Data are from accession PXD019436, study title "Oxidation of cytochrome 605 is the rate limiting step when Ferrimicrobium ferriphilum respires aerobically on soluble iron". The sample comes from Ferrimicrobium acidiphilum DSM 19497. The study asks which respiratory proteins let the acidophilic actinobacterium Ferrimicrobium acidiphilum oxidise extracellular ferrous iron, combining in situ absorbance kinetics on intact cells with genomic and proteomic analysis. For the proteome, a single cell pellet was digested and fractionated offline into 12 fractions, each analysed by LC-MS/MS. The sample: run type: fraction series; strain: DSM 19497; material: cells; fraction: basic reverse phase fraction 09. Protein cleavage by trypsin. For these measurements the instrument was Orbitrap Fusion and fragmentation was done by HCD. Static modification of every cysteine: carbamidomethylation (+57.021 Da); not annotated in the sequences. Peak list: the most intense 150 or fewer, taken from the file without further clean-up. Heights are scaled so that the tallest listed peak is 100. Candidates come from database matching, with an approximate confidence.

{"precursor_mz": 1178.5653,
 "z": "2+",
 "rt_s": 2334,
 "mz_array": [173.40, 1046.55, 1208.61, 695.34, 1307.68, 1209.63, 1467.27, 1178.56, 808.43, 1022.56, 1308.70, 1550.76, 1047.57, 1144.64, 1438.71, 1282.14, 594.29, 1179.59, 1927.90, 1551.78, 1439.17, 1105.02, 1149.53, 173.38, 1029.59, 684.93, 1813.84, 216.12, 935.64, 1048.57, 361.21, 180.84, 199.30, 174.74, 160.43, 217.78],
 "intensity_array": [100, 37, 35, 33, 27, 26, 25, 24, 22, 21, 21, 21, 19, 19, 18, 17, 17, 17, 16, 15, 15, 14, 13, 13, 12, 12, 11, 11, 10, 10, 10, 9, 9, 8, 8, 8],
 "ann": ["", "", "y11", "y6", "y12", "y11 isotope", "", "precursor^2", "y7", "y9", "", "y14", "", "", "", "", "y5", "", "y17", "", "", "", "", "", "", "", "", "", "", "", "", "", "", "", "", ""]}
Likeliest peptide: ITDVDDFDQVDATLLTAM[Oxidation]QTK (0.90)
Modifications: oxidation on M18
Chemical formula: C100H162N24O39S
Calculated mass: 2355.1152 Da
Mass error: +0.4 ppm
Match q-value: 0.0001
Source protein: Transketolase (tkt1, A0A0D8FXP6)
Organism: Ferrimicrobium acidiphilum
Measured neutral mass: 2355.116 Da
Residues whose order the peaks leave open: I1-V4, D5-F7, D8-Q9, D11-A12, T13-L14, A17-K21